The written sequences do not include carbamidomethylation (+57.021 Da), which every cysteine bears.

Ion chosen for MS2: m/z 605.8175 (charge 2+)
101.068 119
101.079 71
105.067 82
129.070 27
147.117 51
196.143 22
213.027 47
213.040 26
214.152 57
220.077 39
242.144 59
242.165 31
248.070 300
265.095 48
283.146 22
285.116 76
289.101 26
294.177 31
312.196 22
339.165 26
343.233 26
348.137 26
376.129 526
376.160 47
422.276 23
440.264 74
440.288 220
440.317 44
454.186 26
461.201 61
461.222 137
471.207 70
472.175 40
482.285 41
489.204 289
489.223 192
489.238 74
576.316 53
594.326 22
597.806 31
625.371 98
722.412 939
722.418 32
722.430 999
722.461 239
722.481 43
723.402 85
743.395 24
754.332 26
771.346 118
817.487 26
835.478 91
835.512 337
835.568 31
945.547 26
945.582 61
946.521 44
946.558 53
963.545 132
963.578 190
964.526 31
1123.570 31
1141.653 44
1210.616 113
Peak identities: 220.08 a2, 248.07 b2, 343.23 y3, 348.14 a3, 376.13 b3, 422.28 y4-H2O, 440.29 y4, 461.22 a4, 471.21 b4-H2O, 482.29 y9++, 489.20 b4, 576.32 int PGQPPV, 625.37 y6, 722.42 y7, 754.33 b7-NH3, 771.35 b7, 835.51 y8, 946.52 y9-NH3, 963.58 y9
Potential peptides:
  SCQLPGQPPVK	almost certain
PTMs: only the fixed ones | Formula: C52H87N15O16S | Mass error: +2.4 ppm | Cleavages seen: 6 of 10 | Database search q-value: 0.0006 | Measured neutral mass: 1209.620 Da

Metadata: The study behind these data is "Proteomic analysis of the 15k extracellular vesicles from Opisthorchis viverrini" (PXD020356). Organism: Opisthorchis viverrini. The study characterises the proteome of the larger extracellular vesicles (microvesicles pelleting at 15,000 g) released by the liver fluke Opisthorchis viverrini. Vesicles were split into surface-exposed peptides, luminal cargo and membrane-associated proteins, and each fraction was analysed by LC-MS/MS. Proteolysis: trypsin. The instrument in this experiment was TripleTOF 6600.